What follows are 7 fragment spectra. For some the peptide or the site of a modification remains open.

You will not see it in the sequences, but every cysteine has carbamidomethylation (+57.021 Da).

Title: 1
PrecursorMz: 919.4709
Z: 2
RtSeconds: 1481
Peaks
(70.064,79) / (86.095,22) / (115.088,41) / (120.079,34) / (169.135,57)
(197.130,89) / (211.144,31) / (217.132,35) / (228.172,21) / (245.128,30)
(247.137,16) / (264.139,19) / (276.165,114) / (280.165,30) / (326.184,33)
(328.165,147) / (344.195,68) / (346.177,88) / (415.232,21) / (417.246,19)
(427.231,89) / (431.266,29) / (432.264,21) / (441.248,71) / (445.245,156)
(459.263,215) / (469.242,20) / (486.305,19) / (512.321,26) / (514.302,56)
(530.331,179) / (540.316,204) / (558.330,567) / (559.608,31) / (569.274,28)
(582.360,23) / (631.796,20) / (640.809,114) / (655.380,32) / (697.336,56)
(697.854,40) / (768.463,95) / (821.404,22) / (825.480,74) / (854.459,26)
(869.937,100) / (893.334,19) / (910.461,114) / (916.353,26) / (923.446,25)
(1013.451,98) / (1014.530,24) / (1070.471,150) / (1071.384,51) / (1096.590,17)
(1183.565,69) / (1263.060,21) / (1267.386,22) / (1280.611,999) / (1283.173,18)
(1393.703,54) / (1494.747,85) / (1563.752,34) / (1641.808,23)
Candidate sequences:
1. VPFTLPLGPSSSSYETR [very high]
Cleavages seen: 10 of 16
Ions assigned:
  276.165 y2 +TR
  1013.451 y9
  1070.471 y10 +G
  1183.565 y11 +L
  1280.611 y12 +P
  640.809 y12²⁺
  1393.703 y13 +L
  1494.747 y14 +T
  1641.808 y15 +F
  821.404 y15²⁺
  869.937 y16²⁺ +P
  197.130 b2 +VP
  344.195 b3 +F
  445.245 b4 +T
  558.330 b5 +L
  655.380 b6 +P
  768.463 b7 +L
  825.480 b8 +G
  1096.590 b11 +PSS
  631.796 y12-H2O²⁺
  326.184 b3-H2O
  427.231 b4-H2O
  540.316 b5-H2O
  169.135 a2
  417.246 a4
  530.331 a5
  910.461 precursor-H2O²⁺
  211.144 LP internal
  217.132 PF-CO internal
  245.128 PF internal
  328.165 PFT-H2O internal
  346.177 PFT internal
  70.064 immonium P
  86.095 immonium L/I
  120.079 immonium F

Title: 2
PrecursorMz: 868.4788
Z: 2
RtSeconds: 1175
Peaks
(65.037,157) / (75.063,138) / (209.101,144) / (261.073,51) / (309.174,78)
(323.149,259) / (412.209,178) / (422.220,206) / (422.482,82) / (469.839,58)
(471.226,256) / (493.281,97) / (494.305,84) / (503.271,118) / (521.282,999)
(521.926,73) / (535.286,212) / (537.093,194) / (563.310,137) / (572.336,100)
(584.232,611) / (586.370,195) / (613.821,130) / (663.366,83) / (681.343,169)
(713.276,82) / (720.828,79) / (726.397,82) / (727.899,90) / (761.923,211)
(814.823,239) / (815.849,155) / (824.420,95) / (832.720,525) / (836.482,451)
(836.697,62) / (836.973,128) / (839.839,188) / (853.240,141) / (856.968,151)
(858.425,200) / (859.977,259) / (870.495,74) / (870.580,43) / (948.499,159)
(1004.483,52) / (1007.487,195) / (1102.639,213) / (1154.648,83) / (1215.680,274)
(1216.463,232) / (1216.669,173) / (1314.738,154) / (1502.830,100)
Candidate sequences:
1. VNAHVPVNVVATIQM[+15.9949]K [high]
Cleavages seen: 6 of 15
Ions assigned:
  535.286 y4
  1215.680 y11
  726.397 y13²⁺ +HV
  761.923 y14²⁺ +A
  422.220 b4
  521.282 b5 +V
  1314.738 b13
  572.336 y5-CH4SO
  503.271 b5-H2O
  836.482 precursor-CH4SO²⁺
  859.977 precursor-NH3²⁺
  323.149 NAH internal

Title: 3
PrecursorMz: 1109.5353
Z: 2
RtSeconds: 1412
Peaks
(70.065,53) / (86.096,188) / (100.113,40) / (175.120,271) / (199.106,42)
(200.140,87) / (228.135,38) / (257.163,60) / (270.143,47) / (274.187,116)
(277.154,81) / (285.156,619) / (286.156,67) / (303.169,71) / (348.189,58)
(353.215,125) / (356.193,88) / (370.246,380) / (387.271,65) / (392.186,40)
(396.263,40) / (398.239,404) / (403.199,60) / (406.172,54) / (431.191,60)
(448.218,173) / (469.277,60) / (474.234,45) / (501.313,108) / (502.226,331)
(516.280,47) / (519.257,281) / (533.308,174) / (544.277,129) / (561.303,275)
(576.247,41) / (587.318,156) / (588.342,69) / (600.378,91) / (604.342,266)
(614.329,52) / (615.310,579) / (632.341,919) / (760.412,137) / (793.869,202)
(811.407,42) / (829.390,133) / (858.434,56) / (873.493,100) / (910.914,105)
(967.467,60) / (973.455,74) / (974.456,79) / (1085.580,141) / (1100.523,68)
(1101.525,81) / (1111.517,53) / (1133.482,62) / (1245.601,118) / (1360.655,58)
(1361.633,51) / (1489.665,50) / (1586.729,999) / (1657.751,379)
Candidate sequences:
1. IGNIYAPEDCPDLCVNIVR [very high]
Cleavages seen: 15 of 18
Ions assigned:
  175.120 y1 +R
  274.187 y2 +V
  387.271 y3 +I
  501.313 y4 +N
  600.378 y5 +V
  760.412 y6 +C
  873.493 y7 +L
  1085.580 y9 +PD
  1245.601 y10 +C
  1360.655 y11 +D
  1489.665 y12 +E
  1586.729 y13 +P
  793.869 y13²⁺
  1657.751 y14 +A
  829.390 y14²⁺
  910.914 y15²⁺ +Y
  967.467 y16²⁺ +I
  285.156 b3 +IGN
  398.239 b4 +I
  561.303 b5 +Y
  632.341 b6 +A
  858.434 b8 +PE
  973.455 b9 +D
  1133.482 b10 +C
  370.246 y3-NH3
  544.277 b5-NH3
  614.329 b6-H2O
  615.310 b6-NH3
  257.163 a3
  533.308 a5
  604.342 a6
  1100.523 precursor-H2O²⁺
  200.140 NI-CO internal
  228.135 NI internal
  277.154 IY internal
  348.189 IYA internal
  448.218 GNIY internal
  70.065 immonium P
  86.096 immonium L/I
  974.456 b9 13C

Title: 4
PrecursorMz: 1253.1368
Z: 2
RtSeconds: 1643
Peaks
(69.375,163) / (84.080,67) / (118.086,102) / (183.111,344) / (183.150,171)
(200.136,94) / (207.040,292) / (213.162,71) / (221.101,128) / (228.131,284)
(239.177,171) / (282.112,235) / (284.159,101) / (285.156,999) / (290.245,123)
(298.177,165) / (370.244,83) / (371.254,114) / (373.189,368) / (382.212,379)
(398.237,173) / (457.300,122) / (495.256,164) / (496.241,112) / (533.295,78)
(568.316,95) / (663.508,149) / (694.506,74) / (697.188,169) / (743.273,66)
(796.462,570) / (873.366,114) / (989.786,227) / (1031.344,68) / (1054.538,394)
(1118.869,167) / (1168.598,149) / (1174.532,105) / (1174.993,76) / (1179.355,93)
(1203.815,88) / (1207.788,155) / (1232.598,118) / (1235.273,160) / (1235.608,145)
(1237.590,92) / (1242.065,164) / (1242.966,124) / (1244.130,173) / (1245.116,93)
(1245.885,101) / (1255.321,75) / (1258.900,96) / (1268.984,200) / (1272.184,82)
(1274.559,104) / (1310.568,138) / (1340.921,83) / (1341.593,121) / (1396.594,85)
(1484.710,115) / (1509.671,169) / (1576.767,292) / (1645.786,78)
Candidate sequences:
1. GLNIPLSTLLSSTQSCHYSIDAK [low]
Ions assigned:
  533.295 y5
  1396.594 y12
  1054.538 y19²⁺
  285.156 b3 +GLN
  398.237 b4 +I
  796.462 b8
  370.244 a4
  1244.130 precursor-H2O²⁺
  298.177 PLS internal
  84.080 immonium K-NH3

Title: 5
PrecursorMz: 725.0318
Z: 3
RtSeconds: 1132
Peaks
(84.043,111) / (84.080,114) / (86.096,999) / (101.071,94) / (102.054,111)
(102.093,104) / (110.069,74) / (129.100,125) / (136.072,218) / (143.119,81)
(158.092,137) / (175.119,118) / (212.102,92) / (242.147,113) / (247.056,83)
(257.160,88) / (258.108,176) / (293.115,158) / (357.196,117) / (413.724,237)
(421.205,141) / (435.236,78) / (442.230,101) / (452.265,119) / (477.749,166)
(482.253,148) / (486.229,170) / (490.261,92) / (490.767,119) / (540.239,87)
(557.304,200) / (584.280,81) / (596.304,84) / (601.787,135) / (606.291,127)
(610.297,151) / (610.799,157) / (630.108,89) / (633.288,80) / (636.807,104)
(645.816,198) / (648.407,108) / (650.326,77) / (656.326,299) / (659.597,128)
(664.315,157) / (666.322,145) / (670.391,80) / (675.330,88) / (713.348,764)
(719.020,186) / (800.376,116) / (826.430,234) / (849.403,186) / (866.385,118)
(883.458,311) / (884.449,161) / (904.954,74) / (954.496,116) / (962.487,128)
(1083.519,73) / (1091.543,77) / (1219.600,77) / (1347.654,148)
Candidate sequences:
1. KEEYNVKAQESNPPSVPEK [low]
Ions assigned:
  954.496 y9
  477.749 y9²⁺
  1083.519 y10 +E
  606.291 y11²⁺ +Q
  596.304 y16³⁺
  962.487 b8
  1219.600 b10 +QE
  610.297 b10²⁺
  129.100 y1-H2O
  633.288 y12-NH3²⁺
  601.787 b10-NH3²⁺
  719.020 precursor-H2O³⁺
  84.043 immonium E-H2O
  84.080 immonium K-NH3
  101.071 immonium Q
  102.054 immonium E
  136.072 immonium Y
  610.799 b10²⁺ 13C

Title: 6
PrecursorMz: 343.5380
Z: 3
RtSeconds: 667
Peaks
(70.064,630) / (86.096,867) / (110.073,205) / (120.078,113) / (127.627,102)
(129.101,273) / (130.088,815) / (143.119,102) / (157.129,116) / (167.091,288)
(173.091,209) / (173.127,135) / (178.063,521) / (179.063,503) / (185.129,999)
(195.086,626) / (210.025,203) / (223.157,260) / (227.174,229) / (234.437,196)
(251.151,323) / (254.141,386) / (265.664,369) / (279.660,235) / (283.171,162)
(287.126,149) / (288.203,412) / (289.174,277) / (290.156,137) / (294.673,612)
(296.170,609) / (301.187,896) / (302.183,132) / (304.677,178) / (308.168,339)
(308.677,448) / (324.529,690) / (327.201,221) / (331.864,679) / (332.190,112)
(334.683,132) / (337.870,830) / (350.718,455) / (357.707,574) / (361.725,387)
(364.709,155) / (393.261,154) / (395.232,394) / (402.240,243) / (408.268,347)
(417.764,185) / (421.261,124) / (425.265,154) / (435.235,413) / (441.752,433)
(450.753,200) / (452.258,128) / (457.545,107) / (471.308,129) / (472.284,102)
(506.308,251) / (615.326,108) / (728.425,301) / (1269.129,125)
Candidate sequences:
1. GHILHGLPGK [very high]
Cleavages seen: 8 of 9
Ions assigned:
  301.187 y3 +PGK
  304.677 y6²⁺ +HGL
  417.764 y8²⁺ +IL
  324.529 y9³⁺ +H
  195.086 b2 +GH
  308.168 b3 +I
  421.261 b4 +L
  279.660 b5²⁺ +H
  615.326 b6 +G
  728.425 b7 +L
  364.709 b7²⁺
  441.752 b9²⁺ +PG
  129.101 y1-H2O
  130.088 y1-NH3
  296.170 y6-NH3²⁺
  290.156 b3-H2O
  167.091 a2
  393.261 a4
  70.064 immonium P
  86.096 immonium L/I
  110.073 immonium H

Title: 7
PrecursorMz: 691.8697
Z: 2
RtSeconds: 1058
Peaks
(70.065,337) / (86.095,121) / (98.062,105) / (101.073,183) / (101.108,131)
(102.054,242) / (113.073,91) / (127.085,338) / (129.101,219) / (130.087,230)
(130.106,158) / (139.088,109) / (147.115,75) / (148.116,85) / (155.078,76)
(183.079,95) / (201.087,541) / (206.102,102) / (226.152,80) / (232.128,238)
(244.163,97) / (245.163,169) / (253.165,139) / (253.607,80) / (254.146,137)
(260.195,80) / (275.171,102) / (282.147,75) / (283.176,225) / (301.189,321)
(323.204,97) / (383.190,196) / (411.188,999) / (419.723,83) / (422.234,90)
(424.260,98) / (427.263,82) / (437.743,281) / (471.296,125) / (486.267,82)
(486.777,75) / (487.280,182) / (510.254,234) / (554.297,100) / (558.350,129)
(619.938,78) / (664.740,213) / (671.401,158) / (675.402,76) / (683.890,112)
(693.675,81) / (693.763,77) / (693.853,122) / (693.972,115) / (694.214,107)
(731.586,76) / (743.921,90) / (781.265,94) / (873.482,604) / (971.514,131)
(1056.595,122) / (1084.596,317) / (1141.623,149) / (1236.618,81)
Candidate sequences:
1. [-17.0265]-QVAEVPPKEFQK [very high]
Cleavages seen: 6 of 11
Ions assigned:
  147.115 y1 +K
  275.171 y2 +Q
  422.234 y3 +F
  873.482 y7
  486.777 y8²⁺ +V
  282.147 b3 +[-17.0265]-QVA
  411.188 b4 +E
  510.254 b5 +V
  1236.618 b11
  129.101 y1-H2O
  130.087 y1-NH3
  254.146 a3
  383.190 a4
  70.065 immonium P
  101.108 immonium K
  102.054 immonium E

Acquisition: Proteolytic enzyme: trypsin. Acquired with CID fragmentation.